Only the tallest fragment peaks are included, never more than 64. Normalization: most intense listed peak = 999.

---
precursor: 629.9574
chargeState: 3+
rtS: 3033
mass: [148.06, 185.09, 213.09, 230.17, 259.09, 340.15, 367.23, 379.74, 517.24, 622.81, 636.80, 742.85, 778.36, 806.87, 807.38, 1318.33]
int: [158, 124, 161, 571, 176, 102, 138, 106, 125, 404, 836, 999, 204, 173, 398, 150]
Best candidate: [TMT6plex]-GDDQNRQTGAPDAGQE (confidence 90%)
Mods: a TMT 6/10/11-plex tag on the N-terminus | Elemental formula: C71[13C]4H119N24[15N]O32 | Theoretical neutral mass: 1886.8558 Da | Error: -2.8 ppm | Share of listed intensity explained: 73% | Cleavages seen: 6 of 15 | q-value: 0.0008 | Precursor neutral mass: 1886.850 Da | Order taken from the database: G1-D3, Q4-A10, P11-D12
Labelled peaks:
- 742.85: b12²⁺
- 636.80: b10²⁺
- 230.17: cleaved tag
- 778.36: b13²⁺
- 259.09: y2-NH3
- 806.87: b14²⁺
- 213.09: PD internal
- 148.06: y1
- 517.24: b3
- 185.09: PD-CO internal

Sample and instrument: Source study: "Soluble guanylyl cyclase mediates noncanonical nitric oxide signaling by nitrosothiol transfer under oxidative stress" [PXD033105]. Species listed for the study: Mus musculus and Rattus norvegicus. The proteins had been digested by trypsin. Instrument | Q Exactive HF.